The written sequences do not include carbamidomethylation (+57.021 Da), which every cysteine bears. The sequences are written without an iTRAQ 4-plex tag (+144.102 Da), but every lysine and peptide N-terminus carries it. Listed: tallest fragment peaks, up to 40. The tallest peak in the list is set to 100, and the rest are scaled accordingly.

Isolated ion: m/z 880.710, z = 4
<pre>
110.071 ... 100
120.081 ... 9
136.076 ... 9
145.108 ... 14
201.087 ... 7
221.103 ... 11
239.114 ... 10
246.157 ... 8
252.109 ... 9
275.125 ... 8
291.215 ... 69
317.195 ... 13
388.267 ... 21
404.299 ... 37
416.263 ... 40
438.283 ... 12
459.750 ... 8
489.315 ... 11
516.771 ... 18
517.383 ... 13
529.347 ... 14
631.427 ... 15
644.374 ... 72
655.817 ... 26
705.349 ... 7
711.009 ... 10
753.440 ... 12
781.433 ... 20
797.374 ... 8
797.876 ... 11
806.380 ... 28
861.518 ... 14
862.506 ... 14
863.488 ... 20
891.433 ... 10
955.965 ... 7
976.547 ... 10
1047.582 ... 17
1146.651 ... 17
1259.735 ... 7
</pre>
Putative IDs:
1. TAVIDHHNYDVSDLGQHTLIVADTENLLK (confidence 99%)
Formula: C149[13C]6H247N41[15N]2O50
Calculated monoisotopic mass: 3518.8249 Da
Bonds covered: 21 of 28
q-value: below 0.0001
Source protein: Dolichyl-diphosphooligosaccharide--protein glycosyltransferase 48 kDa subunit (Ddost, O54734)
Protein positions: 139-167
Organism: Mus musculus
Residues the ladder does not order: Y9-D10, S12-D13, L14-G15, Q16-L19, T24-E25
What each peak is:
Imm-H	110.071
Imm-Y	136.076
tag ion	145.108
internal-HT-18	221.103
internal-HT	239.114
b1	246.157
internal-HN	252.109
internal-HH	275.125
y1	291.215
b2	317.195
a3	388.267
y2	404.299
b3	416.263
b7(2+)	459.750
b8(2+)	516.771
y3	517.383
b4	529.347
y4	631.427
b5	644.374
b10(2+)	655.817
b11(2+)	705.349
a6	753.440
b6	781.433
b13-18(2+)	797.374
b13-18(2+) M+1	797.876
b13(2+)	806.380
y6	861.518
b15(2+)	891.433
y7	976.547
y8	1047.582
y9	1146.651
y10	1259.735

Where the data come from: Source organism: Mus musculus. Proteins were digested with trypsin. Which instrument? Q Exactive.